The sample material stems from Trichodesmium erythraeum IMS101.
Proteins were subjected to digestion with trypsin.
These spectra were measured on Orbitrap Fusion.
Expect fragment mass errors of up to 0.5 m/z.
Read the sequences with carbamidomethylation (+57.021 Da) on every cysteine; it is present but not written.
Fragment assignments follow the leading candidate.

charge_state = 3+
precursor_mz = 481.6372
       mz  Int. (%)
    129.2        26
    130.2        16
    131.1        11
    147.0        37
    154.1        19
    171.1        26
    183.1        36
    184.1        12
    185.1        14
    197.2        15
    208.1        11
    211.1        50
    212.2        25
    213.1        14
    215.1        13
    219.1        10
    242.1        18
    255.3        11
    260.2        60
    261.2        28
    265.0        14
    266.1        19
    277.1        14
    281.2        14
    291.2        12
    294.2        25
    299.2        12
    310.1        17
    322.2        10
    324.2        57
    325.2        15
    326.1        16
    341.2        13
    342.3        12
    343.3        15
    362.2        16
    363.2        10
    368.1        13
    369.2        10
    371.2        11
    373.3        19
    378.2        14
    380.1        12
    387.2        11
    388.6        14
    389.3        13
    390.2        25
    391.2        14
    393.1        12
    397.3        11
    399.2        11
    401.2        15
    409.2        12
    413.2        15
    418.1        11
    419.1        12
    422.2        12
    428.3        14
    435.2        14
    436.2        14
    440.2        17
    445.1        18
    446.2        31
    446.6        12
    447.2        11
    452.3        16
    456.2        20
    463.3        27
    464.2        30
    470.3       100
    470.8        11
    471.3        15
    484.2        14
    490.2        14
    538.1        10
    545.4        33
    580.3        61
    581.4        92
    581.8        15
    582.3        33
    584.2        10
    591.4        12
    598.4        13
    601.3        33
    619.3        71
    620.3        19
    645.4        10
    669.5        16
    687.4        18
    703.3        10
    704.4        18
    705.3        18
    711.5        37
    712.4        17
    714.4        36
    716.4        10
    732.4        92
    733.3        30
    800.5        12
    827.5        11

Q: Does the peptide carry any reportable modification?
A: No, none to report.

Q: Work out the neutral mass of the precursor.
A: Computed: 1441.890 Da. Method: (m/z − 1.00728) × 3.

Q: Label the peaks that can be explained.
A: 147.0 = y1, 242.1 = y2-H2O, 260.2 = y2, 343.3 = b3, 373.3 = y3, 452.3 = y4-H2O, 470.3 = y4, 580.3 = y5-H2O, 581.4 = y5-NH3, 598.4 = y5, 601.3 = b5-H2O, 619.3 = b5, 620.3 = b5+i, 711.5 = y6, 712.4 = y6+i, 732.4 = b6, 733.3 = b6+i

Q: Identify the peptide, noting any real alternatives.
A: KTLFELLQPILK
ID confidence: 0.99
Competing matches: -